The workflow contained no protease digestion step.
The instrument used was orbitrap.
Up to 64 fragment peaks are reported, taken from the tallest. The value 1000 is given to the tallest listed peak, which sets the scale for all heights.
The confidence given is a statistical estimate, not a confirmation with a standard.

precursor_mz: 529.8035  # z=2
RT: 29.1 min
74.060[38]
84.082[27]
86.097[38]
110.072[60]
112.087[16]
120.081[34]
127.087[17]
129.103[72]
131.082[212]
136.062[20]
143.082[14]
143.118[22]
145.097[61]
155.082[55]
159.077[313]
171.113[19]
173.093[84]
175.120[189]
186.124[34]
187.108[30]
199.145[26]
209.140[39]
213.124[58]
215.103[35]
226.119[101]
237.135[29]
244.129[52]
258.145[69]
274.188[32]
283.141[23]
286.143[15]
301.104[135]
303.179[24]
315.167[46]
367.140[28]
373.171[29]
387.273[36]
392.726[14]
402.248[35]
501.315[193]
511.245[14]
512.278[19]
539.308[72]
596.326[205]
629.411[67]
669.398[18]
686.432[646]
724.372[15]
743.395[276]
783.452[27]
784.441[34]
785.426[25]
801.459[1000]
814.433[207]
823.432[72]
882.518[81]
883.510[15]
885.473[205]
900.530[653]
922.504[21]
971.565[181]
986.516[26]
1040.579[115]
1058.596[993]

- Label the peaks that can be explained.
  84.082 -> imm(K-17) | 86.097 -> imm(L/I) | 112.087 -> imm(R-17) | 131.082 -> a2 | 143.118 -> int AV-28 | 159.077 -> b2 | 171.113 -> int AV | 175.120 -> y1 | 186.124 -> int GK | 187.108 -> int VD-28 | 215.103 -> int VD | 258.145 -> b3 | 274.188 -> y2 | 286.143 -> int AVD | 373.171 -> b4 | 387.273 -> y3 | 501.315 -> y4 | 629.411 -> y5 | 686.432 -> y6 | 783.452 -> y7-18 | 801.459 -> y7 | 882.518 -> y8-18 | 900.530 -> y8 | 971.565 -> y9 | 1058.596 -> parent

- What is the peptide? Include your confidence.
  SAVDGKNIVR, probability 99%

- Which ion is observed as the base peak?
  m/z: 801.459 | Ion: y7 | Description: the last 7 residues (DGKNIVR), charge 1+

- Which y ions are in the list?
  y1, y2, y3, y4, y5, y6, y7, y8 and y9.